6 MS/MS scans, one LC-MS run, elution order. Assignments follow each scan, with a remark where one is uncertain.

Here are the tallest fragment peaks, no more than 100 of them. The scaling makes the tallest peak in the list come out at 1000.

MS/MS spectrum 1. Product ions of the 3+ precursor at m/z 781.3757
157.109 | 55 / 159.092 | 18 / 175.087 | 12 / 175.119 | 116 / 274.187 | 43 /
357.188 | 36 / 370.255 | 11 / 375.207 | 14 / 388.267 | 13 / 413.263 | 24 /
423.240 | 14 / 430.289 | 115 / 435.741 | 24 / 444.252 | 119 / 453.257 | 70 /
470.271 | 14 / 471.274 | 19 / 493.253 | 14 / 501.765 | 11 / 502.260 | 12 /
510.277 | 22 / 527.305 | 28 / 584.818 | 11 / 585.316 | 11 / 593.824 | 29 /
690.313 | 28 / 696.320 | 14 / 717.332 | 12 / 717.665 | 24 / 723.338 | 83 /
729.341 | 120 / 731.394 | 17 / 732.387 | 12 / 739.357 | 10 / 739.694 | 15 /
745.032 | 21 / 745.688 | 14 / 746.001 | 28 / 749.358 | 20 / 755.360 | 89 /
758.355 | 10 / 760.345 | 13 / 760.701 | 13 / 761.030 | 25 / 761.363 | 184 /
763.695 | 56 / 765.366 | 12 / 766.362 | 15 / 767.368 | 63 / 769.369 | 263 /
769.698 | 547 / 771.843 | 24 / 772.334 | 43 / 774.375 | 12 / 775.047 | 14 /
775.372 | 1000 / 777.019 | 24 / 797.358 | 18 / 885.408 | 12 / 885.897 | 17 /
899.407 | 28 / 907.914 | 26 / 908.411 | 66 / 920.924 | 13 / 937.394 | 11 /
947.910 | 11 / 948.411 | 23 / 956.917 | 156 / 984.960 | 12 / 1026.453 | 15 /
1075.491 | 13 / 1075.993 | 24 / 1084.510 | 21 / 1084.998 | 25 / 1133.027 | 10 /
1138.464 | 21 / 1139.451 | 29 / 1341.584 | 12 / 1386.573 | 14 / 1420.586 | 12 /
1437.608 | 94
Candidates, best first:
1) RAEFSGEC(cam)SNLADRGFDRVR - 90%
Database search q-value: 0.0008
Ions assigned: 157.109 = y1-H2O | 175.119 = y1 | 274.187 = y2 | 357.188 = b3 | 375.207 = y6++ | 413.263 = y3-NH3 | 430.289 = y3 | 444.252 = y7-H2O++ | 453.257 = y7++ | 501.765 = y8-H2O++ | 502.260 = y8-NH3++ | 527.305 = y4-H2O | 593.824 = y10-H2O++ | 729.341 = y19+++ | 731.394 = y6-H2O | 732.387 = y6-NH3 | 774.375 = y13-H2O++ | 775.372 = precursor-H2O+++ | 797.358 = b14++ | 899.407 = b16++ | 947.910 = b17-H2O++ | 948.411 = b17-NH3++ | 956.917 = b17++ | 984.960 = y17-NH3++ | 1026.453 = b18-NH3++ | 1075.491 = b19-H2O++ | 1075.993 = b19-NH3++ | 1084.510 = b19++ | 1084.998 = y19-NH3++ | 1138.464 = b10 | 1420.586 = b13-NH3 | 1437.608 = b13

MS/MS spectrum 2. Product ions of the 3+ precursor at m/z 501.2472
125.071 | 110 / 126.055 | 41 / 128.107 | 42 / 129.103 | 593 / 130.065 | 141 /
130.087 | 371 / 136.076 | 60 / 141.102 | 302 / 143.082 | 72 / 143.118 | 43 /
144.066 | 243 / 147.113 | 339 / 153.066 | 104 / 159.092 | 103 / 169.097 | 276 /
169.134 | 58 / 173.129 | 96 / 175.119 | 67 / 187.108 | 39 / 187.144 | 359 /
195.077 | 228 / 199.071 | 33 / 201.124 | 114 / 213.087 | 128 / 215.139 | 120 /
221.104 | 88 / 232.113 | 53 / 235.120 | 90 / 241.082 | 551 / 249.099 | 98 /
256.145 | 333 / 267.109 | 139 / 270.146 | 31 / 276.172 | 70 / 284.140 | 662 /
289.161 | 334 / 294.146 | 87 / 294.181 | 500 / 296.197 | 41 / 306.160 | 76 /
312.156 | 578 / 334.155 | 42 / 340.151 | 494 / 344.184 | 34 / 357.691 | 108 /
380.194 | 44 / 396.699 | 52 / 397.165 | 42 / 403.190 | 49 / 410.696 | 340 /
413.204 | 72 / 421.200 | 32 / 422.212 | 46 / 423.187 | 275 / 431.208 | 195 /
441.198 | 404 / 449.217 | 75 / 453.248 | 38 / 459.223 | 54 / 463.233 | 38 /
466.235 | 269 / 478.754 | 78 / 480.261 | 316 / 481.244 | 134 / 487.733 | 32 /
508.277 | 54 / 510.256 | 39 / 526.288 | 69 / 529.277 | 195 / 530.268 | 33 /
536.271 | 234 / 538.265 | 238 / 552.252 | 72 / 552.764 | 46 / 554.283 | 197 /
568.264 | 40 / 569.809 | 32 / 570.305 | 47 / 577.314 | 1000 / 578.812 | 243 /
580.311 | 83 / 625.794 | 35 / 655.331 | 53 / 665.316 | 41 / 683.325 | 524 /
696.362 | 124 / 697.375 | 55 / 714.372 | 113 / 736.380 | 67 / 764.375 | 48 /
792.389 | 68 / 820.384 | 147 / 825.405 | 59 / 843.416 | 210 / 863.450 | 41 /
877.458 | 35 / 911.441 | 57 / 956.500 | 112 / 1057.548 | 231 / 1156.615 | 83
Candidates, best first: none found

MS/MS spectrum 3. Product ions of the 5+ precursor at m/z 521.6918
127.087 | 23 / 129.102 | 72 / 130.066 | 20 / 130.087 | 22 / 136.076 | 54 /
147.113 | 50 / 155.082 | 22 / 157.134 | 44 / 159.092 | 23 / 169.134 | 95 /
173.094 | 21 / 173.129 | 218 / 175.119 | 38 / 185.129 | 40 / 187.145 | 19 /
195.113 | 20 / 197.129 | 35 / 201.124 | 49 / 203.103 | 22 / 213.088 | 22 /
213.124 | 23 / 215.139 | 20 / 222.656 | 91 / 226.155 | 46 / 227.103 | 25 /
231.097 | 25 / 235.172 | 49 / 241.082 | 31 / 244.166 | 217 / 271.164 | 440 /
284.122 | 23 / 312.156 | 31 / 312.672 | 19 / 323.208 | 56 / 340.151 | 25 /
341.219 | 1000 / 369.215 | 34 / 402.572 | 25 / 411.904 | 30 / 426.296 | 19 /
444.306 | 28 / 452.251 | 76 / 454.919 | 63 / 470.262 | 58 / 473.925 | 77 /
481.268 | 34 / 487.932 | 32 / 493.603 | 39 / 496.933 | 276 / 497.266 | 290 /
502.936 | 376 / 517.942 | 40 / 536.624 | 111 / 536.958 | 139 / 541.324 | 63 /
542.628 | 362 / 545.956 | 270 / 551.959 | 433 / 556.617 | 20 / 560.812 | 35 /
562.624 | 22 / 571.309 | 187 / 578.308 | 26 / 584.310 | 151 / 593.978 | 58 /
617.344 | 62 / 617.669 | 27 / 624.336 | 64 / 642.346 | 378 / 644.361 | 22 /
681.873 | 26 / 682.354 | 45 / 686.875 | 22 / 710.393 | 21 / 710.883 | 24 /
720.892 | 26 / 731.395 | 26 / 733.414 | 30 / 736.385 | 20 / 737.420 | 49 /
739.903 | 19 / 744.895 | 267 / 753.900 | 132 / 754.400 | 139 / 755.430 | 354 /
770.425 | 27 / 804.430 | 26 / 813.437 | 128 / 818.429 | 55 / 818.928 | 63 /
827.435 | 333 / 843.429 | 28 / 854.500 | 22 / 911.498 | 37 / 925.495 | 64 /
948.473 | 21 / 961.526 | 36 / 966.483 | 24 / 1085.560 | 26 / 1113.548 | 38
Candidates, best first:
1) RLRDKQWHLEGSFPVLATEPPK - 99%
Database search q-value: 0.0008
Ions assigned: 127.087 = b2-NH3++ | 129.102 = y1-H2O | 130.087 = y1-NH3 | 147.113 = y1 | 155.082 = AT-H2O internal | 157.134 = LA-CO internal | 159.092 = immonium W | 169.134 = PV-CO internal | 173.094 = AT internal | 185.129 = LA internal | 195.113 = PP internal | 197.129 = PV internal | 203.103 = TE-CO internal | 213.088 = TE-H2O internal | 226.155 = y2-H2O | 227.103 = EP internal | 231.097 = TE internal | 244.166 = y2 | 271.164 = b4++ | 312.672 = y6-H2O++ | 323.208 = y3-H2O | 341.219 = y3 | 369.215 = y7-H2O++ | 411.904 = b9+++ | 426.296 = b3 | 452.251 = y4-H2O | 454.919 = b10+++ | 470.262 = y4 | 473.925 = b11+++ | 502.936 = b12+++ | 541.324 = b4 | 551.959 = b13+++ | 560.812 = b8++ | 571.309 = y5 | 584.310 = b14+++ | 624.336 = y6-H2O | 642.346 = y6 | 681.873 = b10++ | 737.420 = y7-H2O | 744.895 = b12-H2O++ | 753.900 = b12++ | 754.400 = b12++ iso1 | 755.430 = y7 | 818.429 = b13-H2O++ | 818.928 = b13-NH3++ | 827.435 = b13++ | 854.500 = y8 | 925.495 = b15++

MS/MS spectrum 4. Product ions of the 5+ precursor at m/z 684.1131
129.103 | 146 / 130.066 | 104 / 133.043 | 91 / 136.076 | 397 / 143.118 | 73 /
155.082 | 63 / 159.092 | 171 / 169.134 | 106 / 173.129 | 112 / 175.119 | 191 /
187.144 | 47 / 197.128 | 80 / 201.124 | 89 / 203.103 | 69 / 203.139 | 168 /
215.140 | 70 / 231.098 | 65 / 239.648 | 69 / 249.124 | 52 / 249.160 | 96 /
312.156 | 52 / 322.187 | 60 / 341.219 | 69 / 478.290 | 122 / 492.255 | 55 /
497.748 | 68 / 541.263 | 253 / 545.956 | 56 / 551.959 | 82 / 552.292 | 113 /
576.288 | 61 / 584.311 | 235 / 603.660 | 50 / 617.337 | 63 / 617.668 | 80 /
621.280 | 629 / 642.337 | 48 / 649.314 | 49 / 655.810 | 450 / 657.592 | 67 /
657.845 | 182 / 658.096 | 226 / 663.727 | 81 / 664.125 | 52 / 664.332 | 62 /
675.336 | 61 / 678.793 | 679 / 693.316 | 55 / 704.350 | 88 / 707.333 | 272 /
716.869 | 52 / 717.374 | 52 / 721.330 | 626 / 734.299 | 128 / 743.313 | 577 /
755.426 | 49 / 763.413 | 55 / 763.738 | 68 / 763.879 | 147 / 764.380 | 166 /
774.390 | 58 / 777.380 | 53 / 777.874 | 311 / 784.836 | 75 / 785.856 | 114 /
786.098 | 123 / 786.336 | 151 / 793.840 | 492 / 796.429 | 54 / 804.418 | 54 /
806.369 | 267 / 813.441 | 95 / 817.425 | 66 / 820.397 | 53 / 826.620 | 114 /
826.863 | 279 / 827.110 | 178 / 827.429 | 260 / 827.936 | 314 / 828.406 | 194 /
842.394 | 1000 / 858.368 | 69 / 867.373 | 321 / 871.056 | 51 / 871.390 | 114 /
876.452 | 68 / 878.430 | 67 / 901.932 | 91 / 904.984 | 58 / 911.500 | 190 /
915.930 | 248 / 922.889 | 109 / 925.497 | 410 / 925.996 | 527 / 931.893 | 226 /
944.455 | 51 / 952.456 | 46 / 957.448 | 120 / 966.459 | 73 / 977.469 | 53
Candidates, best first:
1) LYEREDYRGQMIEFTEDC(cam)SC(cam)LQDRFR - 99%
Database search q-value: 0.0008
Ions assigned: 133.043 = immonium C(cam) | 136.076 = immonium Y | 175.119 = y1 | 203.103 = TE-CO internal | 231.098 = TE internal | 239.648 = y3++ | 249.124 = FT internal | 249.160 = a2 | 322.187 = y2 | 478.290 = y3 | 497.748 = y7++ | 541.263 = y8++ | 576.288 = y4-NH3 | 621.280 = y9++ | 655.810 = b10++ | 678.793 = y10++ | 704.350 = y5-NH3 | 721.330 = b11++ | 743.313 = y11++ | 777.874 = b12++ | 784.836 = y12-H2O++ | 793.840 = y12++ | 806.369 = b6 | 817.425 = y6-NH3 | 842.394 = b13++ | 858.368 = y13-H2O++ | 867.373 = y13++ | 871.056 = y20+++ | 871.390 = y20+++ iso1 | 915.930 = b14++ | 922.889 = y14-H2O++ | 931.893 = y14++ | 957.448 = b15-H2O++ | 966.459 = b15++ | 977.469 = y7-NH3

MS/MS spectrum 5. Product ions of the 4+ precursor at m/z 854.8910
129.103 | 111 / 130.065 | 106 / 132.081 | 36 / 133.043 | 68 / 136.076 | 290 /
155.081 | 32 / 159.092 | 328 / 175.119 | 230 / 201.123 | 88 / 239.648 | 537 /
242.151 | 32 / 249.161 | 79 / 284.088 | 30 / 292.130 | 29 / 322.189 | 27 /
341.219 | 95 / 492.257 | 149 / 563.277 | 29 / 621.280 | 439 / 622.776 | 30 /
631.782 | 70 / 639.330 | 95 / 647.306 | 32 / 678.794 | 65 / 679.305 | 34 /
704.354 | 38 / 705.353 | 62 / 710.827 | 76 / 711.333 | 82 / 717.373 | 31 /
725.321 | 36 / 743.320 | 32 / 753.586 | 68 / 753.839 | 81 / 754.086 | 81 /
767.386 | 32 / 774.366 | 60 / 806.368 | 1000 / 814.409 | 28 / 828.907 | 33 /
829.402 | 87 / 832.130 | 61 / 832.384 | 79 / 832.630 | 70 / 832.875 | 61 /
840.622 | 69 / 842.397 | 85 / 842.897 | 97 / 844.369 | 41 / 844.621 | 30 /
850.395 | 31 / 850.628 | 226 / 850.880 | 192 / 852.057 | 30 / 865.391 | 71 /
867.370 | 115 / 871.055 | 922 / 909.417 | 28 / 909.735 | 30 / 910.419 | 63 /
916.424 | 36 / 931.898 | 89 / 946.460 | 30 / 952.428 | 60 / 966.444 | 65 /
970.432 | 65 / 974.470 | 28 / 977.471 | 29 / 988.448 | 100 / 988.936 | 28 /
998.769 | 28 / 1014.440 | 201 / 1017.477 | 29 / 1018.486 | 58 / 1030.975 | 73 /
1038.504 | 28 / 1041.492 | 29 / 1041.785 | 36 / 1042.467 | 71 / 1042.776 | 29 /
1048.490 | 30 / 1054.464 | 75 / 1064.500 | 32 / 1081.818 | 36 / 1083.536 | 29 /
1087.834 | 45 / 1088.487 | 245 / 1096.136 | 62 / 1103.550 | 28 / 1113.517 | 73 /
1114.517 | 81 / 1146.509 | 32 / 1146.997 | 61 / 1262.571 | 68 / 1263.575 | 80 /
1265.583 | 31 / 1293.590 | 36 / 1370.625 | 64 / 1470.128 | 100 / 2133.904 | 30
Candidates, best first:
1) LYEREDYRGQMIEFTEDC(cam)SC(cam)LQDRFR - 90%
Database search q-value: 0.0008
Ions assigned: 133.043 = immonium C(cam) | 136.076 = immonium Y | 175.119 = y1 | 239.648 = y3++ | 242.151 = LQ internal | 249.161 = a2 | 322.189 = y2 | 563.277 = b8++ | 621.280 = y9++ | 647.306 = b10-NH3++ | 678.794 = y10++ | 704.354 = y5-NH3 | 743.320 = y11++ | 753.586 = y23++++ | 753.839 = y23++++ iso1 | 754.086 = y23++++ iso2 | 806.368 = b6 | 842.397 = b13++ | 842.897 = b13++ iso1 | 850.395 = precursor-H2O++++ | 850.628 = precursor-NH3++++ | 850.880 = precursor-NH3++++ iso1 | 867.370 = y13++ | 871.055 = y20+++ | 931.898 = y14++ | 952.428 = y22+++ | 966.444 = b15++ | 977.471 = y7-NH3 | 988.448 = y15++ | 1030.975 = b16++ | 1064.500 = y8-NH3 | 1088.487 = b17++ | 1146.509 = y18++ | 1293.590 = b10-NH3 | 1470.128 = b23++

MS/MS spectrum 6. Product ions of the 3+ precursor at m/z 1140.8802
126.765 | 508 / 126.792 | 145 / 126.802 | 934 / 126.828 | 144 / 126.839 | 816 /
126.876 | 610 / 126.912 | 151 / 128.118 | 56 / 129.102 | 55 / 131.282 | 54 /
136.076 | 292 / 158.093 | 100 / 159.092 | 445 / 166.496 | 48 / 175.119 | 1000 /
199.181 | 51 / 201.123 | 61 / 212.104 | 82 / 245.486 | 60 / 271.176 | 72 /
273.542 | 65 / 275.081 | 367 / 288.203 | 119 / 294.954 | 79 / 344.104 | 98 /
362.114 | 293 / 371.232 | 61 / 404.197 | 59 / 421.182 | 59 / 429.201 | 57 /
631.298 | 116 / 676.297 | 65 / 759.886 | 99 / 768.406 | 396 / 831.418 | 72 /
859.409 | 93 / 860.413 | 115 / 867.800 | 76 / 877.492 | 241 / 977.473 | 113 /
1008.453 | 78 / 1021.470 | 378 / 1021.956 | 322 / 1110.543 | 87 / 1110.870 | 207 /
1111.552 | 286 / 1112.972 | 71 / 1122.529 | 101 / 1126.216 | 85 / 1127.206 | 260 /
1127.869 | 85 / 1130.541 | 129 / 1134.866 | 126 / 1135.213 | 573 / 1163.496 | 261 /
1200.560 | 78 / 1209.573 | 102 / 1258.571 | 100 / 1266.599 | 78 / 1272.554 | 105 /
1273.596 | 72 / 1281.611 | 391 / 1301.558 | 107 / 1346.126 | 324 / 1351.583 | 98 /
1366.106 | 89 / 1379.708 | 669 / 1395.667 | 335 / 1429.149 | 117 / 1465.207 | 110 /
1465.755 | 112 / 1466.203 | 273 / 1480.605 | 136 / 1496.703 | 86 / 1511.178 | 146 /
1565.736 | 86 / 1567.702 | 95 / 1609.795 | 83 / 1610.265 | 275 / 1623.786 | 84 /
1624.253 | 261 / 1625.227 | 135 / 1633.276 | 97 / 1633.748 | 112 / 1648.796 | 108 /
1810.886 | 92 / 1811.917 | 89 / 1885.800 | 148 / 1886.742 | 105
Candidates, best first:
1) C(cam)NSIRVESGC(cam)WMLYERPNYQGQQYLLR - 99%
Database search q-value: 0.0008
Ions assigned: 136.076 = immonium Y | 158.093 = y1-NH3 | 159.092 = immonium W | 175.119 = y1 | 201.123 = SI internal | 212.104 = PN internal | 271.176 = y2-NH3 | 275.081 = b2 | 288.203 = y2 | 344.104 = b3-H2O | 362.114 = b3 | 631.298 = b5 | 759.886 = y12-NH3++ | 768.406 = y12++ | 831.418 = a7 | 859.409 = b7 | 877.492 = y7 | 1021.470 = b16++ | 1134.866 = precursor-H2O+++ | 1135.213 = precursor-NH3+++ | 1163.496 = b10 | 1200.560 = y18-H2O++ | 1209.573 = y18++ | 1272.554 = b20++ | 1281.611 = y20++ | 1346.126 = y21++ | 1379.708 = y11 | 1395.667 = y22++ | 1429.149 = b23++ | 1465.207 = y23-NH3++ | 1480.605 = b12 | 1810.886 = y14-NH3 | 1885.800 = b15

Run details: organism=Homo sapiens. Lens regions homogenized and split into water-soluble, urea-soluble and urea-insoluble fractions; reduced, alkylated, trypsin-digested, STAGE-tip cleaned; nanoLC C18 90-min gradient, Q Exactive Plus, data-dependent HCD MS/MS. Conditions of this sample: material: lens fiber cells; extract: urea-insoluble fraction; lens region: outer nucleus. Digestion of the proteins employed trypsin. Fragmentation was carried out by HCD.